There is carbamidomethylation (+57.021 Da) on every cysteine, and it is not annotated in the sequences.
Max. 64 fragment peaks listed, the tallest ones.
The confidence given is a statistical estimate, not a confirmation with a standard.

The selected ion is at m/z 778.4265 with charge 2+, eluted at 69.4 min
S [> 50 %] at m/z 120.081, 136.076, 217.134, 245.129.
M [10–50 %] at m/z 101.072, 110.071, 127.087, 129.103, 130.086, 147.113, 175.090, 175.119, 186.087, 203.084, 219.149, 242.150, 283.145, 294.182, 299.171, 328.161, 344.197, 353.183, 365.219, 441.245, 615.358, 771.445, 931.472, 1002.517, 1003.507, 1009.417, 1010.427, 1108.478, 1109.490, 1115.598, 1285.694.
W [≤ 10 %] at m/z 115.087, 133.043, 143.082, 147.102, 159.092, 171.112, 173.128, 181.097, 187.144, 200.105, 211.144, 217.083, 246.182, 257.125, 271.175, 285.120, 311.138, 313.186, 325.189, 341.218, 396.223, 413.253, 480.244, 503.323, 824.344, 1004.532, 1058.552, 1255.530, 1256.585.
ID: AAQGLLACGVAQGALR, probability 99%
PTMs: only the fixed ones; Calculated mass: 1554.8300 Da; Error: +5.4 ppm; Backbone bonds with an ion: 9 of 15; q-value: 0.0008; Measured neutral mass: 1554.838 Da
Fragment matches:
mz,ion
175.12,y1
615.36,y6
771.45,y8
931.47,y9
1002.52,y10
1115.60,y11
1285.69,y13
143.08,b2
328.16,b4
441.25,b5
271.18,y2-NH3
311.14,b4-NH3
115.09,a2
413.25,a5
242.15,int. GAL
257.13,int. AQG
299.17,int. QGL
101.07,imm. Q
133.04,imm. C(cam)
1003.51,y10 isotope

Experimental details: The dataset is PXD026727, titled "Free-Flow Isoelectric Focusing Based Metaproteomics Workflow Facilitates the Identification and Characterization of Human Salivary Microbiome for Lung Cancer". Proteins were proteolysed with trypsin. These are HCD spectra acquired on Q Exactive Plus.